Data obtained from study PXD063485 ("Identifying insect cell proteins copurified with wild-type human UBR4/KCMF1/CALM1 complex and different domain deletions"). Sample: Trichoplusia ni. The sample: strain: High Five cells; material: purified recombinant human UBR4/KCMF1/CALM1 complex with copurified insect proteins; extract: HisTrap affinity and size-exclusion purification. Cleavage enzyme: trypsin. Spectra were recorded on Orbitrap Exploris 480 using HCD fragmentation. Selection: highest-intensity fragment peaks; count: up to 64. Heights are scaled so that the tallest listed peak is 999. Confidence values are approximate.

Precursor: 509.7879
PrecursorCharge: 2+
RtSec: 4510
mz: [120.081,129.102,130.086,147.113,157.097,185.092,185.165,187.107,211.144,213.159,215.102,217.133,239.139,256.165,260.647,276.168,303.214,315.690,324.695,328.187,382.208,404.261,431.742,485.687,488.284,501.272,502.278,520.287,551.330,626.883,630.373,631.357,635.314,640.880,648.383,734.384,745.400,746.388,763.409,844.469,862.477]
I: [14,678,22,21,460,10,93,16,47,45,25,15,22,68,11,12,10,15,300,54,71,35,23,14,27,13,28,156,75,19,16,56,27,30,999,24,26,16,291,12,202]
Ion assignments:
147.11 y1
303.21 y2
404.26 y3
551.33 y4
276.17 y4++
648.38 y5
324.70 y5++
763.41 y6
382.21 y6++
862.48 y7
431.74 y7++
157.10 b1
256.17 b2
130.09 y1-NH3
630.37 y5-H2O
631.36 y5-NH3
315.69 y5-H2O++
745.40 y6-H2O
746.39 y6-NH3
844.47 y7-H2O
129.10 a1
501.27 prec-NH3++
187.11 internal VD-CO
215.10 internal VD
502.28 internal PFTR
120.08 imm F
Best candidate: (+43.01)-IVDPFTRK
Confidence: fairly confident, 85%
Alternative assignments: n/a
PTMs: carbamylation on the N-terminus | Chemical formula: C46H75N13O13 | Theoretical neutral mass: 1017.5607 Da | Error: +0.5 ppm | Intensity explained: 85% | Backbone bonds with an ion: 7 of 7 | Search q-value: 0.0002 | Measured neutral mass: 1017.561 Da | Residues the ladder does not order: none